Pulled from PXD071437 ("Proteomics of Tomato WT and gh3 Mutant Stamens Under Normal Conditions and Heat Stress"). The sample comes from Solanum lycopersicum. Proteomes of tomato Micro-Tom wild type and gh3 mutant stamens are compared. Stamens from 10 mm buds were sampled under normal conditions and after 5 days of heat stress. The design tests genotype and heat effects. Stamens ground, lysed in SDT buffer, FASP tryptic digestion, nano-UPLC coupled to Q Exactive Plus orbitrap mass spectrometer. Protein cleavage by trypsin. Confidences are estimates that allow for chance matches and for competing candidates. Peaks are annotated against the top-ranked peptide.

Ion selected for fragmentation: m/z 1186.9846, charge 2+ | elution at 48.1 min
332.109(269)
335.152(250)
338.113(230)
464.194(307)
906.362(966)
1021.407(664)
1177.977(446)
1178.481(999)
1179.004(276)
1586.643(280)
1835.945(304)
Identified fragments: 1178.481 precursor-NH3++, 906.362 y7, 1177.977 precursor-H2O++, 464.194 y3, 1586.643 y12, 332.109 b3, 335.152 y2
Top candidate: ESDVLENYC[Carbamidomethyl]KDNPETDEC[Carbamidomethyl]R
Confidence: 0.90
Alternatives: none close
Modified residues: carbamidomethylation on C9 and carbamidomethylation on C18
Elemental formula: C94H145N27O41S2
Calculated mass: 2371.9533 Da
Mass error: +0.6 ppm
Share of listed intensity explained: 70%
From protein: CP12 domain-containing protein (LOC101267611, A0A3Q7GNU4)
Position in protein: 105-123
Taxon: Solanum lycopersicum
Precursor neutral mass: 2371.955 Da
Order not fixed by the main ion series: E1-D3, V4-N7, Y8-N12, P13-D16, C18-R19